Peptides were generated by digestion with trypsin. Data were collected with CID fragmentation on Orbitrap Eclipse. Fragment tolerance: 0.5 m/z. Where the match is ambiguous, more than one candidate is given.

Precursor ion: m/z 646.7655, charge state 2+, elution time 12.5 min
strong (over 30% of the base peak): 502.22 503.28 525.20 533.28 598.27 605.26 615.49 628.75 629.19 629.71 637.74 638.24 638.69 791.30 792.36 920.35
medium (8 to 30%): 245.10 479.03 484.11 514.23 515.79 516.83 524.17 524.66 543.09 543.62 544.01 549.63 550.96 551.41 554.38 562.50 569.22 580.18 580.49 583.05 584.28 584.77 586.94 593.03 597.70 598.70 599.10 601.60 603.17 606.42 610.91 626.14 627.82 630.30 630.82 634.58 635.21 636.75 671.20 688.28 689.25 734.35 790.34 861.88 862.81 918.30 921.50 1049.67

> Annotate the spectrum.
605.26: y5
734.35: y6 +E
791.30: y7 +G
920.35: y8 +E
525.20: y9++ +Q
245.10: b2 +DE
502.22: b4 +QE
688.28: b6 +GE
918.30: b8 +TE
484.11: b4-H2O
671.20: b6-NH3
637.74: prec-H2O++
638.69: prec-NH3++
606.42: y5 13C
792.36: y7 13C
921.50: y8 13C

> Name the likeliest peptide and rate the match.
DEQEGETEAER
Confidence: 99%
Lower-ranked matches: none

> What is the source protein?
Sodium/potassium/calcium exchanger 1 (Slc24a1, Q91WD8), residues 738 to 748.